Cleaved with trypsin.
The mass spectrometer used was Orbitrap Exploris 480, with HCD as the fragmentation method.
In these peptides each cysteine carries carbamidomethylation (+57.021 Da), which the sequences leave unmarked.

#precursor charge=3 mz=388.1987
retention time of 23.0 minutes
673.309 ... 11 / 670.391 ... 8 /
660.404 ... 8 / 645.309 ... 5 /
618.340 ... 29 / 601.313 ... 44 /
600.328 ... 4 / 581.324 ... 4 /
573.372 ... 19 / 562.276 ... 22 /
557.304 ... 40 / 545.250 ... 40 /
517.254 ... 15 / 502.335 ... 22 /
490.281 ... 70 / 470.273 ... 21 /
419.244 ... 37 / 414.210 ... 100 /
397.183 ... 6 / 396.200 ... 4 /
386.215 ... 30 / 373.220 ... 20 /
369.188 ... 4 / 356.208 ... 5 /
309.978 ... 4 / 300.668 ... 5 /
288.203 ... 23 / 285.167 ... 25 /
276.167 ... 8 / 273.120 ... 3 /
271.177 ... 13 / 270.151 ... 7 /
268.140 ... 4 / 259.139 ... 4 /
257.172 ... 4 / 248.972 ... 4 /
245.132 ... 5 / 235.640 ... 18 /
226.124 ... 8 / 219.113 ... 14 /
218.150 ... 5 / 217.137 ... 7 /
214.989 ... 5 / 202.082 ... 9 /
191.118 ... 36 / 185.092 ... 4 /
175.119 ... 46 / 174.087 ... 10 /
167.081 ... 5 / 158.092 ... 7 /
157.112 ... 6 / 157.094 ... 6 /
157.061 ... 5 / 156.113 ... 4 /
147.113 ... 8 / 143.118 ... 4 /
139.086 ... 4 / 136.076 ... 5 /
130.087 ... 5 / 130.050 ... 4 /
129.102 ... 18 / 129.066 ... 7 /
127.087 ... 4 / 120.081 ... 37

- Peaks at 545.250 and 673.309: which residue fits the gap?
  gap=128.059; residue=glutamine (Q); residue mass=128.059

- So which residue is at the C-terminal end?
  R = arginine.

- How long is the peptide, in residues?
  A total of 9 residues.

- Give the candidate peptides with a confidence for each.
  1. RQEMQAMIR	high

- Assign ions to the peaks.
  y(1)-NH3 = 158.092, y(1) = 175.119, int(MI-CO) = 217.137, int(MI) = 245.132, a(2) = 257.172, b(2)-NH3 = 268.140, y(2)-NH3 = 271.177, b(2) = 285.167, y(2) = 288.203, a(3) = 386.215, b(3)-H2O = 396.200, b(3)-NH3 = 397.183, b(3) = 414.210, y(3) = 419.244, y(4) = 490.281, a(4) = 517.254, b(4) = 545.250, y(5)-NH3 = 601.313, y(5) = 618.340, a(5) = 645.309, b(5) = 673.309

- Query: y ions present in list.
  y1, y2, y3, y4 and y5.

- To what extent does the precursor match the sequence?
  Error in ppm: -0.4 (calculated m/z 388.1988).

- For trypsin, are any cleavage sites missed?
  The enzyme failed to cut after R1, giving a count of 1.

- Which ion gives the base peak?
  You are looking at b(3) at m/z 414.210, which corresponds to the first 3 residues (RQE), charge 1+.